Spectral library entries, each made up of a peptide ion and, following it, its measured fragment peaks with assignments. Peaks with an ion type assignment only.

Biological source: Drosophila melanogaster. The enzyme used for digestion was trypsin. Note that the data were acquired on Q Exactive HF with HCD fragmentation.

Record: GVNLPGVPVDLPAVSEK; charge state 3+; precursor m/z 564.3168
129.102 318 a2
157.097 158 b2
254.149 167 internal PGV
268.165 92 internal LPG
271.141 486 b3
312.157 164 internal PVD
315.676 99 y6++
328.186 320 internal VDL
363.187 199 y3
462.257 172 y4
527.794 160 y10++
630.344 999 y6
637.366 309 b7
743.430 237 y7
858.453 597 y8
1054.585 608 y10
ID confidence: secure

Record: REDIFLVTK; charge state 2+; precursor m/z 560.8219
84.081 187 Imm-K-NH3
86.097 356 Imm-L/I
120.082 95 Imm-F
129.103 284 y1-H2O
130.086 192 y1-NH3
147.113 325 y1
201.125 49 internal VT
230.150 209 y2-H2O
248.161 772 y2
347.231 127 y3
401.180 148 b3
514.265 130 b4
633.341 63 a5
661.332 519 b5
746.425 210 a6
757.390 75 b6-NH3
774.416 999 b6
845.490 377 a7
873.484 719 b7
946.536 91 y8-H2O
956.526 48 b8-H2O
974.536 115 b8
ID confidence: secure

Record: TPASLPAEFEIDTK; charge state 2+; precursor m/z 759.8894
120.081 20 Imm-F
129.102 17 y1-H2O
141.103 24 internal PA-CO
147.113 29 y1
169.097 63 internal PA
171.113 98 a2
199.107 108 b2
238.119 66 internal PAS-H2O
248.161 113 y2
252.135 57 b3-H2O
256.130 77 internal PAS
270.145 112 b3
298.141 42 internal PAE
339.167 224 b4-H2O
357.177 172 b4
363.192 50 y3
369.214 35 internal PASL
442.266 99 a5
445.211 26 internal PAEF
452.251 197 b5-H2O
470.264 71 b5
476.274 78 y4
525.260 32 y9++
574.255 102 internal PAEFE
605.315 48 y5
687.338 105 internal PAEFEI
752.384 64 y6
881.441 41 y7
952.461 51 y8
1031.514 59 y9-H2O
1032.503 22 y9-NH3
1049.516 999 y9
1162.596 82 y10
1249.638 126 y11
1320.677 95 y12
ID confidence: secure

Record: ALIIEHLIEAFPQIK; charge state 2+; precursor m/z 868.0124
120.081 224 Imm-F
129.103 114 y1-H2O
130.086 107 y1-NH3
147.113 197 y1
157.134 152 a2
185.128 239 b2
215.138 65 internal IE-CO
226.119 348 internal PQ
243.133 66 internal IE
251.151 72 internal HL
260.197 208 y2
298.212 453 b3
339.201 129 internal PQI
380.194 165 internal IEH
411.300 99 b4
427.257 104 internal LIEA
485.309 999 y4
493.277 120 internal IIEH
540.339 90 b5
598.349 174 y10++
632.375 184 y5
649.400 128 a6
677.400 310 b6
703.414 172 y6
719.417 145 y12++
790.482 371 b7
832.456 302 y7
903.574 214 b8
945.543 411 y8
1032.609 240 b9
1058.625 297 y9
1103.649 483 b10
1195.690 346 y10
1250.720 459 b11
1324.730 307 y11
1437.804 138 y12
1475.835 106 b13
ID confidence: secure

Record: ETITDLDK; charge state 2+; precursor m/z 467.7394
74.061 31 Imm-T
84.045 64 Imm-E-H2O
84.082 61 Imm-K-NH3
86.097 999 Imm-L/I
102.056 46 a1
129.103 105 y1-H2O
130.087 77 y1-NH3
147.114 186 y1
187.145 91 internal TI-CO
201.122 35 internal DL-CO
203.104 59 a2
213.088 89 b2-H2O
215.139 49 internal TI
229.119 34 internal DL
231.099 29 b2
262.139 201 y2
330.168 40 internal ITD
344.146 44 internal DLD
375.226 143 y3
445.194 49 internal TDLD
490.250 174 y4
591.300 566 y5
704.388 171 y6
ID confidence: secure